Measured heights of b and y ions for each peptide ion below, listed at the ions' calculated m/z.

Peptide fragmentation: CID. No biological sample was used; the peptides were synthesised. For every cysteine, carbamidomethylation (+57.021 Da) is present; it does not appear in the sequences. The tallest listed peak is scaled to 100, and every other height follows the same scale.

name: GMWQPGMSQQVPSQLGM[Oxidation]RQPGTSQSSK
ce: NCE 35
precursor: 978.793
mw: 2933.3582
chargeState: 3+
Mz: [375.149,503.207,788.322,791.389,852.920,902.455,966.484,1030.513,1072.495,1074.029,1075.549,1139.549,1168.060,1200.056,1216.586,1230.539,1280.616,1373.655]
rel: [1,2,1,2,17,3,3,2,2,8,2,2,3,1,100,4,4,1]
label: ["b3","b4","b7","y8","y16^2","y17^2","y18^2","y19^2","b19^2","y20^2","y10","y21^2","y22^2","b22^2","y23^2","b11","y24^2","y25^2"]

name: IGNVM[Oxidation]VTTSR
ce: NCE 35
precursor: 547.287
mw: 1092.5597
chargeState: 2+
Mz: [171.113,175.119,262.151,285.156,363.199,384.224,405.213,462.234,464.246,490.745,531.260,563.315,630.328,710.350,731.376,809.419,832.423,919.455,923.461,980.483]
rel: [2,1,7,19,23,18,7,18,52,11,15,45,14,100,6,26,2,1,9,17]
label: ["b2","y1","y2","b3","y3","b4","y7^2","y8^2","y4","y9^2","b5","y5","b6","y6","b7","y7","b8","b9","y8","y9"]

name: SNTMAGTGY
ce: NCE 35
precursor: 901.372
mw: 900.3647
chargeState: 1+
Mz: [303.130,340.150,397.172,434.170,468.209,505.208,562.229,599.249,663.277,700.297,720.298]
rel: [6,6,8,8,100,78,36,50,100,50,78]
label: ["b3","y3","y4","b4","y5","b5","b6","y6","b7","y7","b8"]

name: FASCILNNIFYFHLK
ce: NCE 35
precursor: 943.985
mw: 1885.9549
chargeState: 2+
Mz: [397.256,466.175,544.324,579.260,654.859,692.344,707.388,711.401,791.416,806.387,814.390,834.932,854.456,870.451,920.429,967.540,1033.514,1081.583,1180.582,1195.626,1308.710,1343.645,1421.794,1490.714,1581.825,1627.773,1668.857,1739.894,1740.857]
rel: [13,3,35,10,2,8,52,3,14,6,8,52,84,16,6,28,20,44,12,100,100,11,23,11,4,18,2,1,10]
label: ["y3","b4","y4","b5","y10^2","b6","y5","y11^2","y12^2","b7","b13^2","y13^2","y6","y14^2","b8","y7","b9","y8","b10","y9","y10","b11","y11","b12","y12","b13","y13","y14","b14"]

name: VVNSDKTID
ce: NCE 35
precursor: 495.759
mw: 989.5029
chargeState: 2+
Mz: [199.144,313.187,348.177,372.698,396.690,429.240,446.225,476.271,643.341,678.330,744.389,792.373,857.473,891.442]
rel: [28,4,2,2,2,35,5,4,5,6,1,100,11,4]
label: ["b2","b3","y3","b7^2","y7^2","b8^2","y8^2","y4","b6","y6","b7","y7","b8","y8"]

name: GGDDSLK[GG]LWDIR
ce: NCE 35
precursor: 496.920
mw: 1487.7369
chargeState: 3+
Mz: [175.119,230.077,288.203,295.158,345.104,351.700,394.183,403.230,432.136,450.725,472.769,529.311,543.764,545.220,572.827,589.309,601.278,630.341,657.820,687.854,702.393,716.365,787.358,900.442]
rel: [2,2,30,21,5,26,26,55,7,37,17,16,32,26,12,100,16,11,11,25,37,4,27,14]
label: ["y1","b3","y2","y4^2","b4","y5^2","b7^2","y3","b5","b8^2","y6^2","y7^2","b9^2","b6","y8^2","y4","b10^2","y9^2","b11^2","y10^2","y5","y11^2","b7","b8"]

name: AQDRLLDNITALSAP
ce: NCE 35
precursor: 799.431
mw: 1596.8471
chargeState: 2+
Mz: [570.804,584.315,606.323,662.865,697.399,706.381,741.899,812.426,1039.553,1140.601,1211.638,1324.722,1411.754,1482.791]
rel: [4,4,35,48,74,52,100,9,17,9,22,26,13,4]
label: ["b10^2","b5","b11^2","b12^2","b6","b13^2","b14^2","b7","b9","b10","b11","b12","b13","b14"]

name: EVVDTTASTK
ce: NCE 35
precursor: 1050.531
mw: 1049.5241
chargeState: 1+
Mz: [335.193,406.230,443.214,507.277,544.261,608.325,645.309,716.346,723.352,803.378,822.420,904.426,921.489]
rel: [12,23,4,29,5,100,7,15,46,8,35,5,13]
label: ["y3","y4","b4","y5","b5","y6","b6","b7","y7","b8","y8","b9","y9"]

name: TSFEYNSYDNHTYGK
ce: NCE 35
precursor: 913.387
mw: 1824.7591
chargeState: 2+
Mz: [336.155,367.198,417.691,465.198,468.245,599.760,605.304,628.261,679.768,681.291,719.347,742.304,745.813,811.823,819.347,829.336,834.374,862.863,992.400,997.437,1084.469,1107.427,1198.512,1221.469,1358.528,1361.576,1459.576,1490.618,1622.639,1637.687,1679.661]
rel: [2,20,3,15,33,5,20,23,5,28,95,15,30,2,52,15,63,5,32,43,82,35,100,10,37,87,53,38,12,5,12]
label: ["b3","y3","y7^2","b4","y4","y10^2","y5","b5","b11^2","y11^2","y6","b6","y12^2","b13^2","y13^2","b7","y7","y14^2","b8","y8","y9","b9","y10","b10","b11","y11","b12","y12","b13","y13","b14"]

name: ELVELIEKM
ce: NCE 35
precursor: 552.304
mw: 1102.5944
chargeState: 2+
Mz: [243.134,278.153,342.202,381.707,407.196,431.241,471.245,477.779,487.783,520.280,584.329,633.364,697.413,762.407,826.456,861.475,954.551]
rel: [17,47,18,1,100,17,8,51,2,99,19,49,34,67,53,37,69]
label: ["b2","y2","b3","y6^2","y3","y7^2","b4","b8^2","y8^2","y4","b5","y5","b6","y6","b7","y7","b8"]

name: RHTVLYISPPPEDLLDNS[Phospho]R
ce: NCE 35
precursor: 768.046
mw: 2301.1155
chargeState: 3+
Mz: [385.719,442.261,456.160,485.777,494.283,521.216,534.303,569.742,571.187,582.830,607.367,618.269,666.795,684.271,695.878,710.311,753.391,797.355,848.385,866.475,883.515,904.927,912.382,954.461,970.547,1138.478,1235.530,1332.583,1419.615]
rel: [4,3,1,10,2,2,5,3,2,3,6,25,100,1,3,15,10,2,3,4,11,2,1,3,35,3,6,4,3]
label: ["b6^2","b7^2","y3","b8^2","b4","y8^2","b9^2","y9^2","y4","b10^2","b5","y10^2","y11^2","y5","b12^2","y12^2","b13^2","y6","y14^2","b15^2","b7","y15^2","y7","y16^2","b8","y9","y10","y11","y12"]

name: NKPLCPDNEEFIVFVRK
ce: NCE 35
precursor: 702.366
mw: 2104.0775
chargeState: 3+
Mz: [243.145,454.789,549.351,613.313,640.854,648.419,672.798,746.893,761.503,825.392,826.909,883.451,908.572,931.977,979.993]
rel: [2,1,4,2,2,7,2,6,2,1,4,2,2,100,2]
label: ["b2","y7^2","y4","b5","y10^2","y5","b11^2","y12^2","y6","b7","y13^2","y14^2","y7","y15^2","b16^2"]